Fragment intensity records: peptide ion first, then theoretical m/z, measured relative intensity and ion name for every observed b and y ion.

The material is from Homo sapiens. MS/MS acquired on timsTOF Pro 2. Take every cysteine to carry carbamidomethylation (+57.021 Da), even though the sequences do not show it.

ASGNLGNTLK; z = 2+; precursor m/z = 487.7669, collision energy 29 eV
#1 m/z:260.197; int:81; id:y2
#2 m/z:475.287; int:85; id:y4
#3 m/z:532.309; int:100; id:y5
#4 m/z:645.393; int:98; id:y6
#5 m/z:759.436; int:67; id:y7
#6 m/z:816.457; int:77; id:y8
#7 m/z:903.489; int:21; id:y9

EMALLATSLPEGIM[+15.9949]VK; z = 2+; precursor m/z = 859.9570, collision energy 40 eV
#1 m/z:261.090; int:63; id:b2
#2 m/z:332.127; int:85; id:b3
#3 m/z:393.217; int:22; id:y3
#4 m/z:445.212; int:93; id:b4
#5 m/z:558.296; int:75; id:b5
#6 m/z:563.322; int:69; id:y5
#7 m/z:629.333; int:41; id:b6
#8 m/z:692.365; int:25; id:y6
#9 m/z:730.380; int:64; id:b7
#10 m/z:789.417; int:100; id:y7
#11 m/z:817.412; int:17; id:b8
#12 m/z:902.502; int:42; id:y8
#13 m/z:930.496; int:68; id:b9
#14 m/z:989.534; int:80; id:y9
#15 m/z:1090.581; int:22; id:y10
#16 m/z:1161.618; int:17; id:y11
#17 m/z:1274.702; int:56; id:y12

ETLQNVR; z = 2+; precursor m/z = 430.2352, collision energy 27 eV
#1 m/z:231.098; int:23; id:b2
#2 m/z:274.187; int:14; id:y2
#3 m/z:344.182; int:8; id:b3
#4 m/z:388.230; int:17; id:y3
#5 m/z:472.240; int:13; id:b4
#6 m/z:516.289; int:100; id:y4
#7 m/z:629.373; int:32; id:y5
#8 m/z:730.421; int:3; id:y6

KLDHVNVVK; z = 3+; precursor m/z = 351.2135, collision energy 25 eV
#1 m/z:345.250; int:38; id:y3
#2 m/z:348.214; int:83; id:y6++
#3 m/z:357.213; int:86; id:b3
#4 m/z:403.730; int:89; id:b7++
#5 m/z:459.293; int:36; id:y4
#6 m/z:462.269; int:100; id:y8++
#7 m/z:494.272; int:95; id:b4
#8 m/z:558.361; int:59; id:y5
#9 m/z:593.341; int:16; id:b5
#10 m/z:695.420; int:33; id:y6
#11 m/z:707.383; int:41; id:b6
#12 m/z:806.452; int:41; id:b7

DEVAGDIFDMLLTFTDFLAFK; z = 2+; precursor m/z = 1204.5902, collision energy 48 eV
#1 m/z:415.182; int:75; id:b4
#2 m/z:472.204; int:17; id:b5
#3 m/z:587.231; int:17; id:b6
#4 m/z:740.398; int:100; id:y6
#5 m/z:841.445; int:46; id:y7
#6 m/z:847.383; int:19; id:b8
#7 m/z:1093.451; int:41; id:b10
#8 m/z:1206.535; int:44; id:b11

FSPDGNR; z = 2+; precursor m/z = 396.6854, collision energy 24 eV
#1 m/z:289.162; int:18; id:y2
#2 m/z:346.183; int:29; id:y3
#3 m/z:461.210; int:59; id:y4
#4 m/z:558.263; int:100; id:y5
#5 m/z:645.295; int:18; id:y6

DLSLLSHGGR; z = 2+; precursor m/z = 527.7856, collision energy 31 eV
#1 m/z:229.118; int:15; id:b2
#2 m/z:289.162; int:11; id:y3
#3 m/z:316.150; int:24; id:b3
#4 m/z:426.221; int:33; id:y4
#5 m/z:429.234; int:20; id:b4
#6 m/z:513.253; int:100; id:y5
#7 m/z:542.318; int:3; id:b5
#8 m/z:626.337; int:61; id:y6
#9 m/z:629.350; int:9; id:b6
#10 m/z:739.421; int:26; id:y7
#11 m/z:766.409; int:12; id:b7
#12 m/z:826.453; int:79; id:y8

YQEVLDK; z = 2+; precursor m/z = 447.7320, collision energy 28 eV
#1 m/z:262.140; int:74; id:y2
#2 m/z:292.129; int:38; id:b2
#3 m/z:375.224; int:35; id:y3
#4 m/z:421.172; int:9; id:b3
#5 m/z:474.292; int:44; id:y4
#6 m/z:603.335; int:100; id:y5
#7 m/z:633.324; int:7; id:b5
#8 m/z:731.393; int:87; id:y6

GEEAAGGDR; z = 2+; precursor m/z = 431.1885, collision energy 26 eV
#1 m/z:316.114; int:28; id:b3
#2 m/z:347.167; int:28; id:y3
#3 m/z:387.151; int:28; id:b4
#4 m/z:404.189; int:75; id:y4
#5 m/z:458.188; int:20; id:b5
#6 m/z:475.226; int:96; id:y5
#7 m/z:546.263; int:95; id:y6
#8 m/z:675.306; int:100; id:y7

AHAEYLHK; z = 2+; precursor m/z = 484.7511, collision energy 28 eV
#1 m/z:209.103; int:53; id:b2
#2 m/z:280.140; int:36; id:b3
#3 m/z:284.172; int:71; id:y2
#4 m/z:397.256; int:88; id:y3
#5 m/z:409.183; int:31; id:b4
#6 m/z:572.246; int:26; id:b5
#7 m/z:685.330; int:15; id:b6
#8 m/z:689.362; int:26; id:y5
#9 m/z:760.399; int:100; id:y6

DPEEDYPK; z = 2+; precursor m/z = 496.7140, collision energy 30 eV
#1 m/z:244.166; int:100; id:y2
#2 m/z:342.130; int:81; id:b3
#3 m/z:471.172; int:71; id:b4
#4 m/z:522.256; int:35; id:y4
#5 m/z:586.199; int:40; id:b5
#6 m/z:651.298; int:61; id:y5
#7 m/z:780.341; int:81; id:y6

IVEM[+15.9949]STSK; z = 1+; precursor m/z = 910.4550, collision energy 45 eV
#1 m/z:335.193; int:53; id:y3
#2 m/z:342.202; int:49; id:b3
#3 m/z:422.225; int:97; id:y4
#4 m/z:489.238; int:100; id:b4
#5 m/z:569.260; int:20; id:y5
#6 m/z:576.270; int:92; id:b5
#7 m/z:698.303; int:37; id:y6
#8 m/z:797.371; int:17; id:y7

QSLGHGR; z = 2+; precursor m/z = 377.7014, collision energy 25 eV
#1 m/z:232.140; int:81; id:y2
#2 m/z:369.199; int:97; id:y3
#3 m/z:426.221; int:100; id:y4
#4 m/z:539.305; int:59; id:y5
#5 m/z:580.284; int:51; id:b6
#6 m/z:626.337; int:37; id:y6